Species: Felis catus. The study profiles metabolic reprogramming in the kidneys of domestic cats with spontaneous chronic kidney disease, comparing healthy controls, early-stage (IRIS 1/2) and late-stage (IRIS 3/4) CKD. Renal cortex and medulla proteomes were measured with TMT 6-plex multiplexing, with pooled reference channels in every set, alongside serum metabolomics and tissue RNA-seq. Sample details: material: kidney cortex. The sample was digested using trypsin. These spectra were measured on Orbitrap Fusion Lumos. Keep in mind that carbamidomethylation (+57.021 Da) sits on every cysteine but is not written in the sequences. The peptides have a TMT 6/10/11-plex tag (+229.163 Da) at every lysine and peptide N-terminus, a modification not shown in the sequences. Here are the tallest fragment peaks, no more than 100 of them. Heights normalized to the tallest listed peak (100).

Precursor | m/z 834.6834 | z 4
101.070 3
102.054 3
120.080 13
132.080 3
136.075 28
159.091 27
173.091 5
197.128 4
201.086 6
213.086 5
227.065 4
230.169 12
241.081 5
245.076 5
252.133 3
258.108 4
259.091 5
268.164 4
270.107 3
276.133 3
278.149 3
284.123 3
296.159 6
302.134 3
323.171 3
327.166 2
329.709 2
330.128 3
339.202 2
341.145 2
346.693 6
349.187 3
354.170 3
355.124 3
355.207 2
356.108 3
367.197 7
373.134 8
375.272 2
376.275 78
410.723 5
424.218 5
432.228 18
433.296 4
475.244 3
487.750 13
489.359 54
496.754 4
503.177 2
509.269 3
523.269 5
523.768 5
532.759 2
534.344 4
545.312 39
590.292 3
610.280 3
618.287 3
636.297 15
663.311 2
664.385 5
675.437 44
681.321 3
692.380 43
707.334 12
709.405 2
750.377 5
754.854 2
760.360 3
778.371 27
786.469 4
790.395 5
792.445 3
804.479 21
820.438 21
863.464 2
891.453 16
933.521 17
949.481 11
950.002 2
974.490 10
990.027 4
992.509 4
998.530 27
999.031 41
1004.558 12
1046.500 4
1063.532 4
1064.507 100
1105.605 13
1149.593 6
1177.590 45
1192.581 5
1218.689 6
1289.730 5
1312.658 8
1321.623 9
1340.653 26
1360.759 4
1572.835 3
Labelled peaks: 376.275 y1 +K, 489.359 y2 +L, 675.437 y3 +W, 804.479 y4 +E, 933.521 y5 +E, 1004.558 y6 +A, 1105.605 y7 +T, 1218.689 y8 +L, 1289.730 y9 +A, 1360.759 y10 +A, 1572.835 y12 +PD, 950.002 y16++, 998.530 y17++ +P, 432.228 b2 +SD, 545.312 b3 +L, 692.380 b4 +F, 820.438 b5 +Q, 949.481 b6 +E, 1064.507 b7 +D, 1177.590 b8 +L, 1340.653 b9 +Y, 329.709 y3-NH3++, 786.469 y4-H2O, 1046.500 b7-H2O, 664.385 a4, 792.445 a5, 1149.593 a8, 1312.658 a9, 173.091 int(TA), 201.086 int(AE), 213.086 int(PD), 227.065 int(ED-H2O), 241.081 int(EE-H2O), 245.076 int(ED), 258.108 int(QE), 259.091 int(EE), 270.107 int(GPD), 276.133 int(FQ), 278.149 int(PPT-H2O), 284.123 int(PDA), 296.159 int(PPT), 302.134 int(TAE), 327.166 int(PTAG), 330.128 int(AEE), 341.145 int(AGPD), 355.124 int(QED-H2O), 367.197 int(PPTA), 373.134 int(QED), 424.218 int(PPTAG), 101.070 imm Q, 102.054 imm E, 120.080 imm F, 136.075 imm Y, 159.091 imm W, 230.169 intact tag, 999.031 y17++ isotope
Rank 1: SDLFQEDLYPPTAGPDAALTAEEWLK, 99%
Modified residues: only the fixed ones; Explained intensity: 79%; Backbone bonds with an ion: 20 of 25; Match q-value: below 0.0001; Source protein: Coronin (CORO1A, A0ABI7ZW73); Observed mass: 3334.704 Da